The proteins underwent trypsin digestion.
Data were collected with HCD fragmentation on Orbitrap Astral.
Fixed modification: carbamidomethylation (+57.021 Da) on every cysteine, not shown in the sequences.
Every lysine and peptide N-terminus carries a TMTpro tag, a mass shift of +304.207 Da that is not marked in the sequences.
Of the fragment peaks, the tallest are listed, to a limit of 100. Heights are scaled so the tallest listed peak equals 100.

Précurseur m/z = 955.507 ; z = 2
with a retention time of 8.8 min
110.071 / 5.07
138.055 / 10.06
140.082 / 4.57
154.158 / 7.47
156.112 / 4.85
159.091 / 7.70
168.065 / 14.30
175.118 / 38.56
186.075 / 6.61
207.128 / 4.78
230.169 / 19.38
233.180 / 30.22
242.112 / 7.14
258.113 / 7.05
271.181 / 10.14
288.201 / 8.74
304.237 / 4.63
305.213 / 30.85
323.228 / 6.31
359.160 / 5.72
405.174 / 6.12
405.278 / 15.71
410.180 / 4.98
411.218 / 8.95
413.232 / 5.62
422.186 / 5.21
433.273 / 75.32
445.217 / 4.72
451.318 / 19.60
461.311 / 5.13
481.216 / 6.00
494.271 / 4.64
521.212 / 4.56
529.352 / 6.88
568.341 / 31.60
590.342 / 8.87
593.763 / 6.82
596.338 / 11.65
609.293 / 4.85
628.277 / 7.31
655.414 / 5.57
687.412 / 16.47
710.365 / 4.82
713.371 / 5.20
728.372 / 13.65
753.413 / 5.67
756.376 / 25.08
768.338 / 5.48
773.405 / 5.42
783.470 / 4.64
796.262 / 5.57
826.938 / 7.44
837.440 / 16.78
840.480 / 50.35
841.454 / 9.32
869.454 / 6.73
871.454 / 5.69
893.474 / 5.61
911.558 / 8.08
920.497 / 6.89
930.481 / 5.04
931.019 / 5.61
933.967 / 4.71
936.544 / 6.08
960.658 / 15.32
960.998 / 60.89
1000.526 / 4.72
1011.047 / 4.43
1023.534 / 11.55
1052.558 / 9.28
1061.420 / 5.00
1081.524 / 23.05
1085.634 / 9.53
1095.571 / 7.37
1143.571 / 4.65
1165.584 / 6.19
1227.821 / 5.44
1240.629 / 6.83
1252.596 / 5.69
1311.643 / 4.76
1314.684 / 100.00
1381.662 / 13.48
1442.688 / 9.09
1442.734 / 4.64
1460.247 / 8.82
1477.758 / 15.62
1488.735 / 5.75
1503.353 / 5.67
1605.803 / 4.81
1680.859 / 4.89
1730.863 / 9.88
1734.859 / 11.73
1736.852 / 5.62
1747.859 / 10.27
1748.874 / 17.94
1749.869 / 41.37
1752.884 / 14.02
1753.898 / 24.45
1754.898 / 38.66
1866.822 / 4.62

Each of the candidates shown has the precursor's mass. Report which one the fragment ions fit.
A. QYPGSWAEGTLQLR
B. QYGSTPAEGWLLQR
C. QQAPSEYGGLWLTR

A, which is QYPGSWAEGTLQLR. Matches among the b and y ions: 11 for A, 8 for B and 4 for C.

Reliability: very high
Fragment ions: 159.091: immonium W | 175.118: y1 | 242.112: PGS internal | 271.181: y2-NH3 | 288.201: y2 | 305.213: tag ion | 359.160: AEGT internal | 405.174: YPGS internal | 405.278: a1 | 433.273: b1 | 529.352: y4 | 568.341: a2 | 596.338: b2 | 628.277: PGSWAE internal | 687.412: y6 | 837.440: b5 | 1023.534: b6 | 1143.571: y10-NH3 | 1314.684: y12 | 1381.662: b10 | 1477.758: y13 | 1605.803: b12-NH3